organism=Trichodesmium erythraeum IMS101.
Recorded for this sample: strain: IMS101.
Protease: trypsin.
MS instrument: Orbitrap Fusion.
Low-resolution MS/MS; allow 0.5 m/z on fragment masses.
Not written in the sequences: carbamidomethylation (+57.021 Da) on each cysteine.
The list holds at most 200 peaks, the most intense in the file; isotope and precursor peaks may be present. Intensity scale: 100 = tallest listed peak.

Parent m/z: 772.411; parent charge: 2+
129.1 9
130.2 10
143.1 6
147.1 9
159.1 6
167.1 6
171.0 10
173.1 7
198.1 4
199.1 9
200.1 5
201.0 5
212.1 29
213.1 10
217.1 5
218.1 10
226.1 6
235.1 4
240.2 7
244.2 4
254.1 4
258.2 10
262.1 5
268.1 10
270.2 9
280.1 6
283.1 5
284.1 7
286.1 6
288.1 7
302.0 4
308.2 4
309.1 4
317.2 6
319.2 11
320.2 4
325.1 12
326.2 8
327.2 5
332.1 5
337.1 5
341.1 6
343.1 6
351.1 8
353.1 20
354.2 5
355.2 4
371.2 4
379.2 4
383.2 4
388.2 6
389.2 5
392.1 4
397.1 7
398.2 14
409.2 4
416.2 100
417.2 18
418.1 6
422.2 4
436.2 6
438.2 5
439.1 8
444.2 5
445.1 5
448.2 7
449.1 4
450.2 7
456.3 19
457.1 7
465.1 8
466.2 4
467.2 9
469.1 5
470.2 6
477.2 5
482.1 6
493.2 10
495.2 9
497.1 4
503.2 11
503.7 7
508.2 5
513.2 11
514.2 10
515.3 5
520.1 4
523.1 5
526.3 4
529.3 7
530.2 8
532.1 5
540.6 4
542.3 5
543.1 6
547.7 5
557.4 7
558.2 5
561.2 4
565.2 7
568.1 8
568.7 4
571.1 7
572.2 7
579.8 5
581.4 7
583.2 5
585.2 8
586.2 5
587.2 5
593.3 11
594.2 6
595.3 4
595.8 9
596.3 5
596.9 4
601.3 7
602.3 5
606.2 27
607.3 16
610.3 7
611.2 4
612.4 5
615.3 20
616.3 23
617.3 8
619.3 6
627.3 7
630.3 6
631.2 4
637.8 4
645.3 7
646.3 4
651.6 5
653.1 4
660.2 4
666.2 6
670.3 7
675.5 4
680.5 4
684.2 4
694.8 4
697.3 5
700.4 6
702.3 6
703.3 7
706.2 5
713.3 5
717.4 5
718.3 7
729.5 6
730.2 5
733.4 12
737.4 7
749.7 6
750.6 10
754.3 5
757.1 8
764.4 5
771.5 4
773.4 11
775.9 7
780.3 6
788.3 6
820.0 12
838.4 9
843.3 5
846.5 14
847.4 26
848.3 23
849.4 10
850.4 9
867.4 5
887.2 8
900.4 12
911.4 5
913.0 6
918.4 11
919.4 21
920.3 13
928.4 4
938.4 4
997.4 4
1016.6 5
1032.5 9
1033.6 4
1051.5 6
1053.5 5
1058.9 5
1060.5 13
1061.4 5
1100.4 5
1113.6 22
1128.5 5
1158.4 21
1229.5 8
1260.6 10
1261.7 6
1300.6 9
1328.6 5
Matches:
1. LGLSLCGNISIPGDK | 99%
Modifications: only the fixed ones
Chemical formula: C66H114N18O22S
Calculated monoisotopic mass: 1542.8076 Da
Explained intensity: 21%
Cleavages seen: 11 of 14
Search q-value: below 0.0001
Protein: 3-phosphoshikimate 1-carboxyvinyltransferase (aroA, Q10VA4)
Residues: 34-48
Taxon: Trichodesmium erythraeum
Measured neutral mass: 1542.807 Da
Fragment matches: 129.1 y1-H2O, 143.1 a2, 147.1 y1, 171.0 b2, 262.1 y2, 284.1 b3, 319.2 y3, 353.1 b4-H2O, 354.2 b4-H2O isotope, 371.2 b4, 398.2 y4-H2O, 416.2 y4, 417.2 y4 isotope, 456.3 a5, 529.3 y5, 616.3 y6, 617.3 y6 isotope, 900.4 y9, 928.4 b9, 997.4 b10-H2O, 1060.5 y10, 1061.4 y10 isotope, 1128.5 b11, 1260.6 y12, 1261.7 y12 isotope